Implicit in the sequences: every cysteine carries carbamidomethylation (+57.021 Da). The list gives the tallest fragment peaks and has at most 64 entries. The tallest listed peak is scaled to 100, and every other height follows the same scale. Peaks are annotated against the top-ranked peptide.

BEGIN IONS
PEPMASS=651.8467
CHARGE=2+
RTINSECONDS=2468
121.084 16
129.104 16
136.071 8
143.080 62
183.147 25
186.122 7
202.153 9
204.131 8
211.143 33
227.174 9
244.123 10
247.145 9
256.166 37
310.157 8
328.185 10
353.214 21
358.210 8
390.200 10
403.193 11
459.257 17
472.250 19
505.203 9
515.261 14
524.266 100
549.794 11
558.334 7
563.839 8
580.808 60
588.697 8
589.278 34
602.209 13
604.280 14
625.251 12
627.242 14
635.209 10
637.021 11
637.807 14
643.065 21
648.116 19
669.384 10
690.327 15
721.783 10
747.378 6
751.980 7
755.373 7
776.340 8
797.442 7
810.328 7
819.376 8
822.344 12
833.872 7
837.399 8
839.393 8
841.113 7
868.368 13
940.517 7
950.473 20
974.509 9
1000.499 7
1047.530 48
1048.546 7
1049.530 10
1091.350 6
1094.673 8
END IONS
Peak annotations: y2+ +GK (204.131), y5+ +PQC (589.278), y6+ +T (690.327), y7+ +F (837.399), y8+ +L (950.473), y9+ +P (1047.530), y9++ (524.266), y10++ +I (580.808), b1+ +[Carbamyl]-V (143.080), b2+ +I (256.166), b3+ +P (353.214), y1-H2O+ (129.104), y2-H2O+ (186.122), y7-H2O+ (819.376), y9-H2O++ (515.261), internal-IP-CO (183.147), internal-IP (211.143), internal-PLF (358.210), internal-PLFT (459.257)
Putative IDs:
1. [Carbamyl]-VIPLFTPQCGK (strong, 90%)
Elemental formula: C59H95N15O16S | Calculated mass: 1301.6802 Da | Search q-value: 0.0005

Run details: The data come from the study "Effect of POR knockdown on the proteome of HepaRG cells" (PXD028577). The sample was sourced from Homo sapiens. The sample: strain: HepaRG; material: differentiated HepaRG cells. Proteins were proteolysed with trypsin. Spectra were acquired on 6550 iFunnel Q-TOF LC/MS.